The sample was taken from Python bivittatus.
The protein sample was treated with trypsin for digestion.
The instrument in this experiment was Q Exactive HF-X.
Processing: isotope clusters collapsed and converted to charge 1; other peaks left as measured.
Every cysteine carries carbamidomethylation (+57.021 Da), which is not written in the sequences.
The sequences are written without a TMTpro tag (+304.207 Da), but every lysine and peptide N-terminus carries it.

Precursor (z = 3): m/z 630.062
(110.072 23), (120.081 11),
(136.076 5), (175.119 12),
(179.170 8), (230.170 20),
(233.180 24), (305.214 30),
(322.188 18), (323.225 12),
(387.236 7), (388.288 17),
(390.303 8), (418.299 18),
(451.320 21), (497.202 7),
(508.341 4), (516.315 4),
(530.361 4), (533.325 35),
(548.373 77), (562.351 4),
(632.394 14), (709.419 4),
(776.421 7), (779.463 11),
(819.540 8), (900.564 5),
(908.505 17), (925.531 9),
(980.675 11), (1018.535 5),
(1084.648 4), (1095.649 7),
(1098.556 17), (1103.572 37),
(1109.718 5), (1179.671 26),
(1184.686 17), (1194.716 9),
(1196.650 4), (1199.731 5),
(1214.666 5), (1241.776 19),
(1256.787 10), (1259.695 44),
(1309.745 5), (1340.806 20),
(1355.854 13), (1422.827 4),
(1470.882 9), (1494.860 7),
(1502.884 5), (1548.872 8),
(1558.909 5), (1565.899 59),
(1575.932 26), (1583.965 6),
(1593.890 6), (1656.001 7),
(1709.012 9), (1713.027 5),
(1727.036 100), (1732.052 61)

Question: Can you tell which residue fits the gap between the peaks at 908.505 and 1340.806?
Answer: A difference of 432.301 is observed; it matches lysine (K) with a TMTpro tag, residue mass 432.302.

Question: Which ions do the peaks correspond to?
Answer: y1 451.32 | y2 548.37 | y3 980.68 | y4 1109.72 | y5 1256.79 | y6 1355.85 | y7 1470.88 | b1 418.30 | b2 533.33 | b3 632.39 | b4 779.46 | b5 908.51 | b6 1340.81 | y2-18 530.36 | a1 390.30 | int(FEK) 709.42 | imm F 120.08 | whole tag 305.21

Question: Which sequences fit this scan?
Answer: LDVFEKPK [99%]

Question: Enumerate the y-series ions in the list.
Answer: y1, y2, y3, y4, y5, y6 and y7.

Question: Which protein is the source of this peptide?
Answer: Target of Nesh-SH3-like (LOC103067032, A0A9F5INR1), residues 294 to 301.